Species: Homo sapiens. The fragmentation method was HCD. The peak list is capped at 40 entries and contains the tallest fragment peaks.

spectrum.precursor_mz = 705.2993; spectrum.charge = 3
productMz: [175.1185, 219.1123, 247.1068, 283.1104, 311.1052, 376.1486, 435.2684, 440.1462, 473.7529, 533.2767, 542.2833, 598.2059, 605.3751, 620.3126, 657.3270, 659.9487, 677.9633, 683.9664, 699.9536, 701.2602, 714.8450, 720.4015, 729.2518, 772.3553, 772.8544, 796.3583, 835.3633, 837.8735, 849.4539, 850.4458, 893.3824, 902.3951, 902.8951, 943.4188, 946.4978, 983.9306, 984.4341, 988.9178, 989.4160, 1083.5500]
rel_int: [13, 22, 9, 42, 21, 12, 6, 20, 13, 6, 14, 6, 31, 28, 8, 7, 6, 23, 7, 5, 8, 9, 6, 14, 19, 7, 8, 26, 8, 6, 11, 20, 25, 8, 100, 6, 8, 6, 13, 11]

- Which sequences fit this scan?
  * M(ox)YEMDDTEHPEDGIFIR, near certain, 99%

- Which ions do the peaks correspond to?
  y1+ at 175.1185, b2-CH4SO+ at 247.1068, a2+ at 283.1104, b2+ at 311.1052, b3-CH4SO+ at 376.1486, y3+ at 435.2684, b3+ at 440.1462, y8++ at 473.7529, y9-H2O++ at 533.2767, y9++ at 542.2833, y5+ at 605.3751, y11++ at 657.3270, p-CH4SO+++ at 683.9664, y12++ at 714.8450, y6+ at 720.4015, y13++ at 772.3553, y13++ iso1 at 772.8544, y14++ at 837.8735, y7+ at 849.4539, y15-H2O++ at 893.3824, y15++ at 902.3951, y15++ iso1 at 902.8951, y8+ at 946.4978, y16++ at 983.9306, y16++ iso1 at 984.4341, y9+ at 1083.5500